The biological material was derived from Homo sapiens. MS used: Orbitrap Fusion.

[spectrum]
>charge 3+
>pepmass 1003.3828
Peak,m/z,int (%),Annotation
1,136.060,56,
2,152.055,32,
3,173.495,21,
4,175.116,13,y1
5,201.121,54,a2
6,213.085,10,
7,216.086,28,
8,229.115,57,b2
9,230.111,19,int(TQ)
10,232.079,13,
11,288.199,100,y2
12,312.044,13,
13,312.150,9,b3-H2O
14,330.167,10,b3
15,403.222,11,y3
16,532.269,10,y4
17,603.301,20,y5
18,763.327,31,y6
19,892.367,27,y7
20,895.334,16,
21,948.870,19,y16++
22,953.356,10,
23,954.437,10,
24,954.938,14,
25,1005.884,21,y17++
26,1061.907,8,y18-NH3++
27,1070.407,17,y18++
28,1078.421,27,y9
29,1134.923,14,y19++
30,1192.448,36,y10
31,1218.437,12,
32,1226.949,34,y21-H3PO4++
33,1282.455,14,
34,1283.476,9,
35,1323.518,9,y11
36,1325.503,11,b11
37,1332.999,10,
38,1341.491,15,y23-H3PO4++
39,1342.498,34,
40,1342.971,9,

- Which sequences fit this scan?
  - VETQS[Phospho]DEENGRAC[Carbamidomethyl]EMNGEEC[Carbamidomethyl]AEDLR (prob. 0.98)

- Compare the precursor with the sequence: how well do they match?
  Theoretical m/z = 1003.3828, thus error = 0.0 ppm.

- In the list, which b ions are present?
  b2, b3 and b11.

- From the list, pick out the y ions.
  y1, y2, y3, y4, y5, y6, y7, y9, y10, y11, y16, y17, y18 and y19.